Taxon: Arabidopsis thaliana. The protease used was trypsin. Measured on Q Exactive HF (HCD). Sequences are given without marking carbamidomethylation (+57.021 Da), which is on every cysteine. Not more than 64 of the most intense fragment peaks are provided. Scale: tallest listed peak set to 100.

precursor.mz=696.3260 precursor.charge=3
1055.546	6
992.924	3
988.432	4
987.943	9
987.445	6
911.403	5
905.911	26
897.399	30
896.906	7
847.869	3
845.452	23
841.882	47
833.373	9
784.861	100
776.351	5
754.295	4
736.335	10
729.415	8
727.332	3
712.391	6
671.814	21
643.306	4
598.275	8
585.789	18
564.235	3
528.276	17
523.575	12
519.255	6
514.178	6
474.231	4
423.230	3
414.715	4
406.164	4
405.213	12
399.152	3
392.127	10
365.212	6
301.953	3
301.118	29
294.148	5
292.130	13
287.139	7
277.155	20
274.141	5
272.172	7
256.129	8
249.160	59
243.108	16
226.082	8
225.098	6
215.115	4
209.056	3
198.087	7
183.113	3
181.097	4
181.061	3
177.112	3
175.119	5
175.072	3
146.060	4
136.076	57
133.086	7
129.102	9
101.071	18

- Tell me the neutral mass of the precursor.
  The value is 2085.956 Da, the product of (m/z − 1.00728) and 3.

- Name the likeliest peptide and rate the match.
  LYQNPEGDDYYPFGRPR
Estimated confidence: 99%

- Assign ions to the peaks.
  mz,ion
784.861,y13++
249.160,a2
136.076,imm Y
841.882,y14++
897.399,y15-NH3++
905.911,y15++
671.814,y11++
277.155,b2
101.071,imm Q
585.789,y9++
528.276,y8++
243.108,internal QN
292.130,internal YQ
405.213,b3
736.335,y12++
987.943,y16++ 13C
833.373,y14-NH3++
729.415,y6
896.906,y15-H2O++
272.172,y2
514.178,internal PEGDD
987.445,y16++
365.212,y6++
519.255,b4
1055.546,y8
712.391,y6-NH3
776.351,y13-NH3++
175.119,y1
215.115,internal QN-CO
643.306,y10++
399.152,internal PEGD

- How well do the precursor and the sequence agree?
  Computed m/z 696.3254, giving +0.8 ppm error.

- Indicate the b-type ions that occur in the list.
  b2, b3 and b4.

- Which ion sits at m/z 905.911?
  For m/z 905.911, the assignment is y15++: the last 15 residues (QNPEGDDYYPFGRPR), charge 2+.

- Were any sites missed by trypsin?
  Count: 0.